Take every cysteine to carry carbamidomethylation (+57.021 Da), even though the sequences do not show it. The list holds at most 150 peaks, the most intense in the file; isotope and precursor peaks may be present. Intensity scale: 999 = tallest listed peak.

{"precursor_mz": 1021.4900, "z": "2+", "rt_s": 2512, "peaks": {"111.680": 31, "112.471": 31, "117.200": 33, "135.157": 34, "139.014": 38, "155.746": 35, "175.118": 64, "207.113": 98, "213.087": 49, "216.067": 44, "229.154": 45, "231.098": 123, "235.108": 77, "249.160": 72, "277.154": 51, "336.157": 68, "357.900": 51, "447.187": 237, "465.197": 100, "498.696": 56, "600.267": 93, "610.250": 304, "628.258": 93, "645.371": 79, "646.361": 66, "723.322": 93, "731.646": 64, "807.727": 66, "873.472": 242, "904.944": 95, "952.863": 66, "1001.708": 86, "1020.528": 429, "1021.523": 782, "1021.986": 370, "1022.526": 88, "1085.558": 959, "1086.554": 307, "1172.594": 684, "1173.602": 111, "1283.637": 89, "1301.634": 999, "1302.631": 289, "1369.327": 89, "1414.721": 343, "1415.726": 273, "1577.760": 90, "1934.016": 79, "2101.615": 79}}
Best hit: SFTEYIESPDVENEVKR (0.99)
PTMs: none | Chemical formula: C89H136N22O33 | Precursor error: +0.7 ppm | Explained intensity: 68% | Source protein: Transcription initiation factor TFIID subunit 7-like (TAF7L, Q5H9L4) | Measured neutral mass: 2040.965 Da
Ions assigned: y_1 = 175.118, a_2 = 207.113, internal-PD = 213.087, internal-TE = 231.098, b_2 = 235.108, internal-YI-CO = 249.160, internal-YI = 277.154, b_3 = 336.157, b_4-H2O = 447.187, b_4 = 465.197, a_5 = 600.267, b_5-H2O = 610.250, b_5 = 628.258, y_5 = 645.371, b_6-H2O = 723.322, y_7 = 873.472, y_9 = 1085.558, y_9 isotope = 1086.554, y_10 = 1172.594, y_10 isotope = 1173.602, y_11-H2O = 1283.637, y_11 = 1301.634, y_11 isotope = 1302.631, y_12 = 1414.721, y_12 isotope = 1415.726, y_13 = 1577.760

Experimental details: Organism(s): Homo sapiens. The fragments were produced by HCD.